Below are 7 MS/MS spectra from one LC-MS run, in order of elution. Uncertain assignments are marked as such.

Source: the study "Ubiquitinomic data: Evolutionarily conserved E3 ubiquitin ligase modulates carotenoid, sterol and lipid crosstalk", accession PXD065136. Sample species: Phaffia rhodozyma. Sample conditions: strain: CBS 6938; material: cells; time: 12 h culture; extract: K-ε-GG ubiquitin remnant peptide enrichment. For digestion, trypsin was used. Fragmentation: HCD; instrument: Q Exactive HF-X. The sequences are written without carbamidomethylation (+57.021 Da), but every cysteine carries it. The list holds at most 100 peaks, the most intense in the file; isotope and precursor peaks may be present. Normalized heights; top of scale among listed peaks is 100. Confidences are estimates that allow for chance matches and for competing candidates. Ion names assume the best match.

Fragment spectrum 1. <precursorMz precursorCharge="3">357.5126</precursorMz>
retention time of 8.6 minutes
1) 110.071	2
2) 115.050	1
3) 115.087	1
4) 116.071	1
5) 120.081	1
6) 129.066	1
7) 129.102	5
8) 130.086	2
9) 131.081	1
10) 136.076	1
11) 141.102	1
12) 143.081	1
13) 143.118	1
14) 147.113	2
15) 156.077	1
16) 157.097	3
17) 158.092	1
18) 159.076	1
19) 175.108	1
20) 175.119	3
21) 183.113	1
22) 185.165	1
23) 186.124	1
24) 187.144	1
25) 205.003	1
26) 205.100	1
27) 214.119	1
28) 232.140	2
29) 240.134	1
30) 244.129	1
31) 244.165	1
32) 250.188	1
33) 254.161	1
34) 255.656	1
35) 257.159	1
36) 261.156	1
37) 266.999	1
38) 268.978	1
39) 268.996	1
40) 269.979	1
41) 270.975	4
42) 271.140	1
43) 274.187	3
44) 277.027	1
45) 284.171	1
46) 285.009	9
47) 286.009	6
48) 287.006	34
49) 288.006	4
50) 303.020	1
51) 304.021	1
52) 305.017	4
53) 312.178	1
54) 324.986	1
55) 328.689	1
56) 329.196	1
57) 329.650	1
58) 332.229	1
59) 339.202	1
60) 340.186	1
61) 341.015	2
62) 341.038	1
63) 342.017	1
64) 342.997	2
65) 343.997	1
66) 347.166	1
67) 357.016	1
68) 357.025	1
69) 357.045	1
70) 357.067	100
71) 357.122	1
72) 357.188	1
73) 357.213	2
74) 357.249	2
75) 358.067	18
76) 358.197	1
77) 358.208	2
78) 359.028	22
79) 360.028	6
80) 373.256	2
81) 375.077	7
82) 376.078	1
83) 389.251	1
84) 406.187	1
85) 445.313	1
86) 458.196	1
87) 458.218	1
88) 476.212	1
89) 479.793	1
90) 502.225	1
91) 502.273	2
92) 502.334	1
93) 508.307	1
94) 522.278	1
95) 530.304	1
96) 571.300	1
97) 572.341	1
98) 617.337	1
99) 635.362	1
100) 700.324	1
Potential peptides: unidentified

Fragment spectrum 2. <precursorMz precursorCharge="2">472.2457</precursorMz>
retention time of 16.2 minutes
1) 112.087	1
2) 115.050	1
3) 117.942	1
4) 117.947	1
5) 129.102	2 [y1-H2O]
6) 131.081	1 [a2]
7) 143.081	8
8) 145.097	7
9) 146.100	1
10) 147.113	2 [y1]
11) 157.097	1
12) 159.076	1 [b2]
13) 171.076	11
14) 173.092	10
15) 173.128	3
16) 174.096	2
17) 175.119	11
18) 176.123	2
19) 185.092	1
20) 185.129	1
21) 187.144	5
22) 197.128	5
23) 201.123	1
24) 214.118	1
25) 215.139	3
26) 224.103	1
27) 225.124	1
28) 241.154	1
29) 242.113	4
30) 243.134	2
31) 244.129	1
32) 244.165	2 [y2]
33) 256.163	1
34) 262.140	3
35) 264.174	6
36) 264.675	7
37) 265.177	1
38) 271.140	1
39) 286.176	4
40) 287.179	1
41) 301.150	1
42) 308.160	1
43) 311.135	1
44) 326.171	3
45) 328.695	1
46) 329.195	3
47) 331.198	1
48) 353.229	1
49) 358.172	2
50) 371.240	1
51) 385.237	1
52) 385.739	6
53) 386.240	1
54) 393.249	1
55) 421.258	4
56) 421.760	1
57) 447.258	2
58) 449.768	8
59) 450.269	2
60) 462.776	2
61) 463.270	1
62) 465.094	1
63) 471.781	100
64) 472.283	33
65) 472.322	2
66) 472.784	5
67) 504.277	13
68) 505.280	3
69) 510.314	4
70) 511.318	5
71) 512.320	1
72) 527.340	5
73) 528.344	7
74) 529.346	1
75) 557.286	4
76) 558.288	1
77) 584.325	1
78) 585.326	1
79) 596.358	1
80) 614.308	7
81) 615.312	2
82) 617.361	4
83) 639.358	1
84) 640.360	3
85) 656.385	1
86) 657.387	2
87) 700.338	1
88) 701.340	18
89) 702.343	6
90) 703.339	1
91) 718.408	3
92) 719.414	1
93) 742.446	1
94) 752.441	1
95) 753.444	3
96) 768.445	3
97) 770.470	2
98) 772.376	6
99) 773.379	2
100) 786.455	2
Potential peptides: {"TGNANELPK": "toss-up"}

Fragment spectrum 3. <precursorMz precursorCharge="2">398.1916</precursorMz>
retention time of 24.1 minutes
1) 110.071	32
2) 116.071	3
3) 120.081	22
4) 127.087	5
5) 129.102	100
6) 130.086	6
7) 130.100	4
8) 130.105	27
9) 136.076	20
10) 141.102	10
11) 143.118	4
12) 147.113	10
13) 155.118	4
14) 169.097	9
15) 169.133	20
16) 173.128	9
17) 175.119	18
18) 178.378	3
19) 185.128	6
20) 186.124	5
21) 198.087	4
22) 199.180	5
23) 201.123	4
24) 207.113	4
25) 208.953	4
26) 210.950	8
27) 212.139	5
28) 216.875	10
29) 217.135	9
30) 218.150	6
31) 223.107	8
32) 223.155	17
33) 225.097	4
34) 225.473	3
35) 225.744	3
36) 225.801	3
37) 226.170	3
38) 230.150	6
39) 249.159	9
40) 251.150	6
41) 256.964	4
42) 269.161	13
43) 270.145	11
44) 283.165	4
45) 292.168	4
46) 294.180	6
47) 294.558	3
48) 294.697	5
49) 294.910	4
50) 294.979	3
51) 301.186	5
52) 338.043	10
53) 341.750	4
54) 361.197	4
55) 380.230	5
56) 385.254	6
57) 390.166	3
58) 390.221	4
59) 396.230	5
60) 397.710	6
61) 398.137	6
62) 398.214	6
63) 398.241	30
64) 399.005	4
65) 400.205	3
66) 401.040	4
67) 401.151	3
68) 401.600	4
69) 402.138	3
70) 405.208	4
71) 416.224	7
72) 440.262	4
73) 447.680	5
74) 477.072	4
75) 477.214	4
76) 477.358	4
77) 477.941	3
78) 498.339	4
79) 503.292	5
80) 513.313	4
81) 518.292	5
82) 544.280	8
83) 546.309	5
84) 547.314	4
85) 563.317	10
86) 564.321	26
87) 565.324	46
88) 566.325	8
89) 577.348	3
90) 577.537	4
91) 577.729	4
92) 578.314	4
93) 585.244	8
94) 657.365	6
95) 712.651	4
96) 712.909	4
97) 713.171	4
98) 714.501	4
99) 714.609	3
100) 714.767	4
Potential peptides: unidentified

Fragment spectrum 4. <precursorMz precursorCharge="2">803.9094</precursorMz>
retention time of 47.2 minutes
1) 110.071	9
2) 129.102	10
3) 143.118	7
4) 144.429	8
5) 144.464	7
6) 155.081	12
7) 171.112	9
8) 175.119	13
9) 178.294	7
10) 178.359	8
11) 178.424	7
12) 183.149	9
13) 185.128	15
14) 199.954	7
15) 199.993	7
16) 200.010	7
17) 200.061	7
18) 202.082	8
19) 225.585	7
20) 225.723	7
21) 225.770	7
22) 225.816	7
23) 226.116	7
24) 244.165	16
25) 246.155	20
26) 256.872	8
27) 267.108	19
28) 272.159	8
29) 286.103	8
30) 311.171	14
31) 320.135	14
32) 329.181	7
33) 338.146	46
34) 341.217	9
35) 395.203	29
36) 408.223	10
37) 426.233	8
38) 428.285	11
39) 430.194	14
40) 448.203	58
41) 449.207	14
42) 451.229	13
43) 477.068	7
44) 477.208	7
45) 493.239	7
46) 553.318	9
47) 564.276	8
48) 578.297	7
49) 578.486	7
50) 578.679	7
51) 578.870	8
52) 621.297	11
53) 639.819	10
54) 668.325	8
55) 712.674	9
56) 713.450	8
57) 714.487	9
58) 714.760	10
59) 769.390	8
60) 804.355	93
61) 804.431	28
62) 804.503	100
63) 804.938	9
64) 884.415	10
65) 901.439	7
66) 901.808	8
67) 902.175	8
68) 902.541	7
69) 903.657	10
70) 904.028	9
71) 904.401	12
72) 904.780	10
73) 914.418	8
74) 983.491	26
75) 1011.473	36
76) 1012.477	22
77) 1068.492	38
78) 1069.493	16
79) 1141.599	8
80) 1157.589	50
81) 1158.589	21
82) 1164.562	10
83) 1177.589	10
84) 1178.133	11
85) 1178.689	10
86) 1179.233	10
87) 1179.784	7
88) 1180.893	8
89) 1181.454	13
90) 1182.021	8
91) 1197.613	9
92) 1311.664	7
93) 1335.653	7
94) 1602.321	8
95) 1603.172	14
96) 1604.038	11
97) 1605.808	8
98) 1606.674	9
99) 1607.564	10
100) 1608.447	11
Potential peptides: unassigned

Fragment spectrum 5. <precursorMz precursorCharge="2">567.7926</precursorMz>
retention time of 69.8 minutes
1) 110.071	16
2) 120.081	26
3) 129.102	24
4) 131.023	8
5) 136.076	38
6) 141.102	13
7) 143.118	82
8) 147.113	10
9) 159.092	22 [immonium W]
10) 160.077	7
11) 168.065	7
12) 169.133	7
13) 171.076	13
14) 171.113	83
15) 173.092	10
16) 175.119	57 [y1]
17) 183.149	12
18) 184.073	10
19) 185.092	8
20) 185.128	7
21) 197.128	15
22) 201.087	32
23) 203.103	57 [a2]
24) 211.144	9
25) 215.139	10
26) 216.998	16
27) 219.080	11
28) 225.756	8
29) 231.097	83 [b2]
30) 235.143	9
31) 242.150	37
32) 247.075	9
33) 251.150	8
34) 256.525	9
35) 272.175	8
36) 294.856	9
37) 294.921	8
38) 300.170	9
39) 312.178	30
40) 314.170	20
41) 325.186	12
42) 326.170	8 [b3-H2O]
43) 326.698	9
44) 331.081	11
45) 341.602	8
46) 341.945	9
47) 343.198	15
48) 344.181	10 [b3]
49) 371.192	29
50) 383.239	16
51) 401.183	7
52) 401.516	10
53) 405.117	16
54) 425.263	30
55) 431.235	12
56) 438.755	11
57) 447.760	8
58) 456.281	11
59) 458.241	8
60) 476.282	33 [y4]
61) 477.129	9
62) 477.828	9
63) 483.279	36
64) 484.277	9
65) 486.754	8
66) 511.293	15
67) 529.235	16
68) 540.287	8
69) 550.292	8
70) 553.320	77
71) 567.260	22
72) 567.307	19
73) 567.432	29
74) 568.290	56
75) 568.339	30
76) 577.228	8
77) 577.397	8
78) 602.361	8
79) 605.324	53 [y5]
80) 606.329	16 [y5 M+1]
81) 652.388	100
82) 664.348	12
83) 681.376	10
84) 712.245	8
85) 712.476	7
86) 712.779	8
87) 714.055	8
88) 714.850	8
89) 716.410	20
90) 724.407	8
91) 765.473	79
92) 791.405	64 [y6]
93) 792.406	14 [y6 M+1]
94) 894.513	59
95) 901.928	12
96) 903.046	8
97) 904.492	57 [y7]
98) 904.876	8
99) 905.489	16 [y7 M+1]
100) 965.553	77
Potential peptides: {"TELWETVTR": "very likely"}
Monoisotopic mass: 1133.5717 Da; Error: -0.9 ppm; Bonds covered: 5 of 8; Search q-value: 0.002; Species: Phaffia rhodozyma; Residues the ladder does not order: T1-E2, T6-T8

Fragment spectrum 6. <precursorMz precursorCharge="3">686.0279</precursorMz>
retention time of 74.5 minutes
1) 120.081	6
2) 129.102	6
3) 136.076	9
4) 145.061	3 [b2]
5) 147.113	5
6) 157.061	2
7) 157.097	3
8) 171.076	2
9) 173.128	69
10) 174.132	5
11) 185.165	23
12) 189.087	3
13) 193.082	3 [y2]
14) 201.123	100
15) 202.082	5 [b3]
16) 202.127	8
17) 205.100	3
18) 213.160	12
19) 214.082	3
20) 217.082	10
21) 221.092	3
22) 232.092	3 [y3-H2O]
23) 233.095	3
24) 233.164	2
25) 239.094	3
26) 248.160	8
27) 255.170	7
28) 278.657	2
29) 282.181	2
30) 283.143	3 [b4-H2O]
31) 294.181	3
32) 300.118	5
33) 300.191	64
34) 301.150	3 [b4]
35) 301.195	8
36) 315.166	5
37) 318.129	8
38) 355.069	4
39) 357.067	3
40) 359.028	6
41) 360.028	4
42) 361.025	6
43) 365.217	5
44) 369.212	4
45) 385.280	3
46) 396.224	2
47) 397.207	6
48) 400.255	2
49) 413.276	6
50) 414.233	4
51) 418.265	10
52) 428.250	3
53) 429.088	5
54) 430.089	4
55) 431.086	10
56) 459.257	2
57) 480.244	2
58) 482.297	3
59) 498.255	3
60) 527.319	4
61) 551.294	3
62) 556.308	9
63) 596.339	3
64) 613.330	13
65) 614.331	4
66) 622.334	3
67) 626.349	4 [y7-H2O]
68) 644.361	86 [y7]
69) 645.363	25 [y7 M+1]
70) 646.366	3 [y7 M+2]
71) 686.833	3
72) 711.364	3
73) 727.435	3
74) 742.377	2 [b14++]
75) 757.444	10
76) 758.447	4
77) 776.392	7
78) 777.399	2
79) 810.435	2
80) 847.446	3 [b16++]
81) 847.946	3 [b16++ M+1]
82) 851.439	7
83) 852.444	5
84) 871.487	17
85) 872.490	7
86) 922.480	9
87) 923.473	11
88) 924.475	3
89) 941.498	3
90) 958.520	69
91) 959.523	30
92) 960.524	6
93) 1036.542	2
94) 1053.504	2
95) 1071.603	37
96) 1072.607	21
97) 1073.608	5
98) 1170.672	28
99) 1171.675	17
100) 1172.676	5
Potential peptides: {"SGGVK[GG]AVLGDEERAPLLGSS": "toss-up"}
Probable second peptide in the scan: TVVISNIPEGLTK [z=2] - 147.113: y1, 201.123: b2, 248.160: y2, 300.191: b3, 413.276: b4, 418.265: y4, 727.435: b7, 757.444: y7, 871.487: y8, 958.520: y9, 1071.603: y10, 1170.672: y11

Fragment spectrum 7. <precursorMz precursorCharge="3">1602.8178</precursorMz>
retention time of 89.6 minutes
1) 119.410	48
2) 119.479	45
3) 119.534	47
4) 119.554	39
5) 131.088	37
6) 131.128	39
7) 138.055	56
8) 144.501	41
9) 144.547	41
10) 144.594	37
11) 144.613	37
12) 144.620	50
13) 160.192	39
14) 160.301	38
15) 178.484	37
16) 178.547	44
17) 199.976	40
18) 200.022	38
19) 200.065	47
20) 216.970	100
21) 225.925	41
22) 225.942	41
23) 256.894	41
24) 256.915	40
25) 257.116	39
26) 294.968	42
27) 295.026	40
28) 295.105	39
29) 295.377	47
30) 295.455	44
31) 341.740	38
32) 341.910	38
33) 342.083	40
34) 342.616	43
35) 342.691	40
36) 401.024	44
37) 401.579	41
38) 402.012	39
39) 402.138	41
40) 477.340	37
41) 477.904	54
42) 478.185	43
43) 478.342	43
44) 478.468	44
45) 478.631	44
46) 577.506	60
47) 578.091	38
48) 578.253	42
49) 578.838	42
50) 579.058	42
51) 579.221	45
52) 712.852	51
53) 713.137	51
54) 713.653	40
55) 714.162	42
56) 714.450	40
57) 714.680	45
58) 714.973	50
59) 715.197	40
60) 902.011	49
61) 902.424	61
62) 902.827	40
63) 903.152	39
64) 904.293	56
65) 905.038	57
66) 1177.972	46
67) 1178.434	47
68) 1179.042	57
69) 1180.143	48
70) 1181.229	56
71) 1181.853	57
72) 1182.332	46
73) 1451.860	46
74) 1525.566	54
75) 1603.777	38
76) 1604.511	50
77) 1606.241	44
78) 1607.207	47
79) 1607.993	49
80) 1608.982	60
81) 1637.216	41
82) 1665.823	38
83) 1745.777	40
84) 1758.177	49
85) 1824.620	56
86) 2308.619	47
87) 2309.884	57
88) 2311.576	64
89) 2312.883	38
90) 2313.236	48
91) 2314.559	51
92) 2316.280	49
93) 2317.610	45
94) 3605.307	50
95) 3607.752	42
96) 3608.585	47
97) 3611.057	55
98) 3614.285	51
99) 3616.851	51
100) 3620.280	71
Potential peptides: no reliable match